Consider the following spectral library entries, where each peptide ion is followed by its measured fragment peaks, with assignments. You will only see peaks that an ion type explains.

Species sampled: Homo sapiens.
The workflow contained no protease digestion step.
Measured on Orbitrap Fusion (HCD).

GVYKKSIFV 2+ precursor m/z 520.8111
<pre>
84.081=261 [imm(K-NH3)]
86.096=140 [imm(L/I)]
118.086=87 [y1]
120.081=509 [imm(F)]
129.102=999 [a2]
136.076=374 [imm(Y)]
157.097=117 [b2]
173.128=34 [int(SI-CO)]
201.124=27 [int(SI)]
247.144=21 [y2-H2O]
257.197=34 [int(KK)]
265.155=184 [y2]
292.166=112 [a3]
320.161=19 [b3]
420.262=26 [int(YKK)]
442.766=94 [y7++]
457.313=24 [int(KKSI)]
462.272=34 [b8++]
507.293=25 [int(YKKS)]
576.349=24 [b5]
593.366=62 [y5]
645.372=23 [b6-H2O]
663.382=50 [b6]
721.459=83 [y6]
758.455=44 [b7-H2O]
776.465=61 [b7]
866.512=19 [y7-H2O]
884.522=111 [y7]
923.534=24 [b8]
</pre>
How sure: near certain, 99%

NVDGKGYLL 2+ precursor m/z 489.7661
<pre>
84.081=223 [imm(K-NH3)]
86.096=519 [imm(L/I)]
87.055=75 [a1]
88.039=189 [imm(D)]
132.102=271 [y1]
136.076=50 [imm(Y)]
186.124=895 [a2]
193.097=27 [int(GY-CO)]
214.119=388 [b2]
221.092=29 [int(GY)]
245.186=70 [y2]
249.123=27 [b5-NH3++]
301.151=31 [a3]
329.146=28 [b3]
334.176=29 [int(GYL)]
358.172=70 [int(DGKG)]
424.219=58 [b8++]
432.745=28 [y8++]
481.248=87 [parent-NH3++]
593.365=22 [y5]
650.387=120 [y6]
734.346=87 [b7]
747.401=23 [y7-H2O]
765.413=999 [y7]
830.402=21 [b8-NH3]
847.430=193 [b8]
864.480=24 [y8]
</pre>
How sure: near certain, 99%

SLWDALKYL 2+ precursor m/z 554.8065
<pre>
84.081=128 [imm(K-NH3)]
86.096=999 [imm(L/I)]
132.102=289 [y1]
136.076=250 [imm(Y)]
157.133=63 [int(AL-CO)]
159.092=625 [imm(W)]
173.128=850 [a2]
185.128=44 [int(AL)]
201.123=248 [b2]
242.186=81 [int(LK)]
260.160=131 [y4-NH3++]
295.165=225 [y2]
300.156=43 [int(DAL)]
302.114=146 [int(WD)]
373.150=186 [int(WDA)]
387.203=52 [b3]
423.260=180 [y3]
446.234=120 [y7-NH3++]
454.747=293 [y7++]
486.234=55 [int(LWDA)]
502.229=46 [b4]
536.344=85 [y4]
545.271=41 [a5]
573.265=56 [b5]
607.381=96 [y5]
686.350=175 [b6]
722.407=251 [y6]
814.445=119 [b7]
908.486=483 [y7]
977.505=197 [b8]
</pre>
How sure: near certain, 99%

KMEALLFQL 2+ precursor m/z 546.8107
<pre>
84.045=256 [imm(E-H2O)]
84.081=463 [imm(K-NH3)]
86.097=589 [imm(L/I)]
101.071=189 [imm(Q)]
102.055=36 [imm(E)]
120.081=999 [imm(F)]
132.103=271 [y1]
201.088=36 [int(EA)]
242.152=212 [y2-H2O]
243.136=179 [y2-NH3]
260.145=36 [b2]
260.162=181 [y2]
261.092=30 [int(ME)]
276.136=182 [int(FQ)]
314.173=48 [int(EAL)]
332.130=63 [int(MEA)]
371.178=42 [b3-H2O]
389.188=63 [b3]
389.221=55 [y3-H2O]
390.205=68 [y3-NH3]
407.232=117 [y3]
417.236=94 [b7++]
427.258=30 [int(EALL)]
445.216=29 [int(MEAL)]
460.226=60 [b4]
481.266=246 [b8++]
520.318=91 [y4]
537.808=30 [parent-H2O++]
538.303=65 [parent-NH3++]
573.311=368 [b5]
658.401=69 [a6]
686.396=803 [b6]
805.472=33 [a7]
833.466=442 [b7]
961.525=276 [b8]
</pre>
How sure: near certain, 99%

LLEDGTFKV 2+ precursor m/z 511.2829
<pre>
84.044=31 [imm(E-H2O)]
84.081=115 [imm(K-NH3)]
86.096=999 [imm(L/I)]
102.055=27 [imm(E)]
118.086=50 [y1]
120.081=188 [imm(F)]
199.181=401 [a2]
215.139=28 [int(LE-CO)]
227.176=209 [b2]
243.134=44 [int(LE)]
246.182=85 [y2]
256.093=23 [int(DGT-H2O)]
274.104=21 [int(DGT)]
276.171=66 [int(FK)]
393.250=30 [y3]
452.745=39 [b8++]
502.280=42 [parent-H2O++]
551.320=60 [y5]
666.347=84 [y6]
776.383=41 [b7]
777.379=84 [y7-H2O]
795.389=439 [y7]
890.464=37 [y8-H2O]
904.485=31 [b8]
908.473=128 [y8]
</pre>
How sure: near certain, 99%